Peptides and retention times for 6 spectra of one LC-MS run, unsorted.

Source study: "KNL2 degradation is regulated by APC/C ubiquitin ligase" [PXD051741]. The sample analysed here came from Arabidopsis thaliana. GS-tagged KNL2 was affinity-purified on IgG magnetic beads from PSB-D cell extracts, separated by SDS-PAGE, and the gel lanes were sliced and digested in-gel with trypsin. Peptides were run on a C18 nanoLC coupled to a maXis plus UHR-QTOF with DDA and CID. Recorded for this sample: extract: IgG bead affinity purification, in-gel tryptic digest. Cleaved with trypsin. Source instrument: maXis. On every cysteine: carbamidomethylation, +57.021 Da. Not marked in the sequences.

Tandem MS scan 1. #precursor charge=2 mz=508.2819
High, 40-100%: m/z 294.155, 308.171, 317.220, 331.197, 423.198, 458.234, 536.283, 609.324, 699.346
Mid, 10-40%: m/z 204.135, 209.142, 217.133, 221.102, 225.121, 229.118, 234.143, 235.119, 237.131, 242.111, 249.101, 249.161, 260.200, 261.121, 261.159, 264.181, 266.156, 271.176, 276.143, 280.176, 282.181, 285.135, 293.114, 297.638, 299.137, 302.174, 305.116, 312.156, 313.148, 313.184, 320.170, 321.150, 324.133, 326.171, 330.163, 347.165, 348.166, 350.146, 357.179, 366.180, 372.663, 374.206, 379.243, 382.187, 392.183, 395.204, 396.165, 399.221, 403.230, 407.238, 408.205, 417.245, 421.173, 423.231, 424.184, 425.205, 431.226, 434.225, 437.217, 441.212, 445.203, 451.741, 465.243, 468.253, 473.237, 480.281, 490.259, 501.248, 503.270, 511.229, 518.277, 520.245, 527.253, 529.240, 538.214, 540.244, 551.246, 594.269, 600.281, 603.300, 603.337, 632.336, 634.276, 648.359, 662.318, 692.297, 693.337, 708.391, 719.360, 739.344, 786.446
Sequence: LGHVEYLGK
Reliability: near certain
Peak annotations: 204.135: y2; 317.220: y3; 480.281: y4; 609.324: y5; 708.391: y6; 423.231: y7++; 451.741: y8++; 308.171: b3; 407.238: b4; 536.283: b5; 699.346: b6; 518.277: b5-H2O; 280.176: a3; 379.243: a4; 294.155: internal-GHV; 348.166: internal-HVE-H2O; 366.180: internal-HVE; 392.183: internal-VEY; 423.198: internal-GHVE; 529.240: internal-HVEY
RT (min): 29.0

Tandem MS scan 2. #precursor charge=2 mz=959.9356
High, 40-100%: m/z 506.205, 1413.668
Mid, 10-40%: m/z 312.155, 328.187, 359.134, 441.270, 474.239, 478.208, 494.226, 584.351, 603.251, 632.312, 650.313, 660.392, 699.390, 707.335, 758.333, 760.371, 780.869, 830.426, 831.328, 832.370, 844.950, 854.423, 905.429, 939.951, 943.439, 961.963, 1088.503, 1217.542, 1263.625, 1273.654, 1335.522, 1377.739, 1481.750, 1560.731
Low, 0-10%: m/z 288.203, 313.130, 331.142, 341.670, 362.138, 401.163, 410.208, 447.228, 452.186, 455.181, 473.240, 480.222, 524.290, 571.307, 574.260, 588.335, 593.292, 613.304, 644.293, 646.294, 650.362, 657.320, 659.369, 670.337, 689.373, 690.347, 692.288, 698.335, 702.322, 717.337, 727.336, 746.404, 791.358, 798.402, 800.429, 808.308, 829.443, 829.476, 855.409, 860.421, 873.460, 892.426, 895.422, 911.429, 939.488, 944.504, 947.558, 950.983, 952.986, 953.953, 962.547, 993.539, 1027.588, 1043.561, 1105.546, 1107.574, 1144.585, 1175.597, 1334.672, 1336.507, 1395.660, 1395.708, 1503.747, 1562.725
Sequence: N(+0.98)GWFPVEEEMDPAQIR
Reliability: very likely
Peak annotations: 288.203: y2; 584.351: y5; 830.426: y7; 1088.503: y9; 1217.542: y10; 1413.668: y12; 707.335: y12++; 1560.731: y13; 780.869: y13++; 359.134: b3; 506.205: b4; 603.251: b5; 702.322: b6; 1335.522: b11; 1395.660: y12-H2O; 698.335: y12-H2O++; 331.142: a3; 478.208: a4; 473.240: internal-FPVE
RT (min): 69.7

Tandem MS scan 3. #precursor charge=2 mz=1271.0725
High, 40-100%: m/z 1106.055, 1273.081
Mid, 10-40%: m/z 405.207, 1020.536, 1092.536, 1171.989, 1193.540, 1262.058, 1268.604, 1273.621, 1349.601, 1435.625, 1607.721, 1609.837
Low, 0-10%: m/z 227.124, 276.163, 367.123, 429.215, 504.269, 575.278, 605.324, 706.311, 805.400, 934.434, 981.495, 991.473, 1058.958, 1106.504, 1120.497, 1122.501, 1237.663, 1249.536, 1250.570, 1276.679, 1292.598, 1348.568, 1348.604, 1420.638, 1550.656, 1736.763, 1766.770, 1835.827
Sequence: IWENYVEGEEVSN(+0.98)GNTNTVETR
Reliability: near certain
Peak annotations: 276.163: y2; 405.207: y3; 504.269: y4; 605.324: y5; 991.473: y9; 1106.504: y10; 1193.540: y11; 1292.598: y12; 1607.721: y15; 1736.763: y16; 1835.827: y17; 429.215: b3; 706.311: b5; 805.400: b6; 934.434: b7; 1120.497: b9; 1249.536: b10; 1348.604: b11; 1435.625: b12; 1550.656: b13; 1262.058: p-H2O++; 1349.601: b11 iso1
RT (min): 47.8

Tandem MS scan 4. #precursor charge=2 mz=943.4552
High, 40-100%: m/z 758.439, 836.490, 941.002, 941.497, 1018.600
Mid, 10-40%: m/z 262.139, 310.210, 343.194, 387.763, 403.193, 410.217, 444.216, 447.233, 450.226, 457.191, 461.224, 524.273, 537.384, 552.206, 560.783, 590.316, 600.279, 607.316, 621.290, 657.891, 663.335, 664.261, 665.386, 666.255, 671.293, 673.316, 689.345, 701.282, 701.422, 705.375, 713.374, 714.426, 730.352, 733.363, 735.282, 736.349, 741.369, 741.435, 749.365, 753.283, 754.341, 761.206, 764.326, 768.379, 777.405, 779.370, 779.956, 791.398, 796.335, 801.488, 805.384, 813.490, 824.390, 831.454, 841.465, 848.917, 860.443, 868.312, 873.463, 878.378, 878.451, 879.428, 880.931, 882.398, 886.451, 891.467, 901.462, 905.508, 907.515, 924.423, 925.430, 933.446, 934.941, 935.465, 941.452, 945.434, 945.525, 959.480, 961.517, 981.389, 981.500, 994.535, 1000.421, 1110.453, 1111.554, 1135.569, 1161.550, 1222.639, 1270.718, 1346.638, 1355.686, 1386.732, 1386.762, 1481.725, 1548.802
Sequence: (+42.01)-FSQM(+15.99)NSDLFGGVDAIVK
Reliability: very likely
Peak annotations: 701.422: y7; 758.439: y8; 905.508: y9; 1018.600: y10; 1481.725: y14; 741.369: y14++; 805.384: y15++; 848.917: y16++; 552.206: b4; 666.255: b5; 753.283: b6; 868.312: b7; 981.389: b8; 735.282: b6-H2O; 1110.453: b9-H2O; 934.941: p-NH3++
RT (min): 70.2

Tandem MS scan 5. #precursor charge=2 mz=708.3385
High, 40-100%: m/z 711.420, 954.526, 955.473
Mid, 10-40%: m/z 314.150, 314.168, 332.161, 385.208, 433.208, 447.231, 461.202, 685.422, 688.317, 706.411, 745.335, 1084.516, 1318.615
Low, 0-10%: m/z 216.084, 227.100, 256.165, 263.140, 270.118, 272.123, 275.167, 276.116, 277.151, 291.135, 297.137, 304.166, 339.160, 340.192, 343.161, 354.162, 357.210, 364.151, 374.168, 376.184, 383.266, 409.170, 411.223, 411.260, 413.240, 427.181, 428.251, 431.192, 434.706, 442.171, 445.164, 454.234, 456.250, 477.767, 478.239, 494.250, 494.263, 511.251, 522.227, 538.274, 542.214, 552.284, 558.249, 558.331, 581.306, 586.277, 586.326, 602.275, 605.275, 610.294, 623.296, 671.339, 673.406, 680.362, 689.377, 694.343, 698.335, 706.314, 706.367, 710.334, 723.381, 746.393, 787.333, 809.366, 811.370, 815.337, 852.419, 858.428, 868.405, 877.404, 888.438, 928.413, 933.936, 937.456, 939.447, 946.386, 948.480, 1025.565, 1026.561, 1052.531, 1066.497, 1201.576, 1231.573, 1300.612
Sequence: PSFEPLGPEEADK
Reliability: near certain
Peak annotations: 688.317: y6; 745.335: y7; 858.428: y8; 955.473: y9; 478.239: y9++; 1084.516: y10; 1231.573: y11; 1318.615: y12; 332.161: b3; 461.202: b4; 558.249: b5; 671.339: b6; 937.456: y9-H2O; 1066.497: y10-H2O; 1300.612: y12-H2O; 314.150: b3-H2O; 304.166: a3; 433.208: a4; 364.151: internal-SFE; 374.168: internal-FEP; 427.181: internal-PEEA; 494.263: internal-PLGPE
RT (min): 39.0

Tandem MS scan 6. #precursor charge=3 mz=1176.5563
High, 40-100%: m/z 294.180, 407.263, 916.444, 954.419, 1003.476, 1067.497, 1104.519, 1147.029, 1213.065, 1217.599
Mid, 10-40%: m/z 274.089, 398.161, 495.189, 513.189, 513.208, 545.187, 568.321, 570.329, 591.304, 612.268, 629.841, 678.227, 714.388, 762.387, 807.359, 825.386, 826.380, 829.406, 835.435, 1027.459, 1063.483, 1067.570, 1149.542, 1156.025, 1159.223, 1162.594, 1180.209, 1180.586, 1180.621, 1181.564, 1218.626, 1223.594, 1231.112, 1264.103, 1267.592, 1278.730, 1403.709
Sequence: N(+0.98)GGPADVNVELLSSDGSEDPVASVLTSSDGSYLFK
Reliability: very likely
Peak annotations: 294.180: y2; 407.263: y3; 570.329: y4; 714.388: y6; 829.406: y7; 916.444: y8; 1003.476: y9; 1104.519: y10; 1217.599: y11; 1403.709: y13; 398.161: b5; 513.189: b6; 612.268: b7; 825.386: b9; 954.419: b10; 1067.497: b11; 1180.586: b12; 1267.592: b13; 495.189: b6-H2O; 807.359: b9-H2O; 1162.594: b12-H2O
RT (min): 84.8